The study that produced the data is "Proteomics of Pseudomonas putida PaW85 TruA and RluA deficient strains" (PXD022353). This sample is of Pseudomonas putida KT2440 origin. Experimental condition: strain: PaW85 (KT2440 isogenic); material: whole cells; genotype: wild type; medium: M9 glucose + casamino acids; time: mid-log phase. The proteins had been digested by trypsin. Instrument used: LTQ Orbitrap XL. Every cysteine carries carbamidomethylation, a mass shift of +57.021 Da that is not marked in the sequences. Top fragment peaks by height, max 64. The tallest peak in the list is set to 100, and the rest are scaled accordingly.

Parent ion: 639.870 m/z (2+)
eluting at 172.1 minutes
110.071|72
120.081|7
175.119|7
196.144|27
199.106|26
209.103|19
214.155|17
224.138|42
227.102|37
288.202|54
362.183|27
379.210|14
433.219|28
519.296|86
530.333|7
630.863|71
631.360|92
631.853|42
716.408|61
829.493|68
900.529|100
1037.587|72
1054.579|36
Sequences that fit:
1. QLHALWLELR (near certain)
PTMs: none | Elemental formula: C60H95N17O14 | Matched intensity: 83% | Cleavages seen: 7 of 9 | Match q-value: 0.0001 | Source protein: Sulphite reductase hemoprotein, beta subunit (cysI, Q88KB9) | Neutral mass: 1277.725 Da | Residues the ladder does not order: Q1-L2, L7-E8
What each peak is:
110.071|72 imm. H
120.081|7 ?
175.119|7 y(1)
196.144|27 ?
199.106|26 ?
209.103|19 HA internal
214.155|17 a(2)
224.138|42 b(2)-H2O
227.102|37 ?
288.202|54 y(2)
362.183|27 b(3)-NH3
379.210|14 b(3)
433.219|28 b(4)-NH3
519.296|86 y(8)^2
530.333|7 y(4)
630.863|71 parent-H2O^2
631.360|92 parent-NH3^2
631.853|42 ?
716.408|61 y(5)
829.493|68 y(6)
900.529|100 y(7)
1037.587|72 y(8)
1054.579|36 ?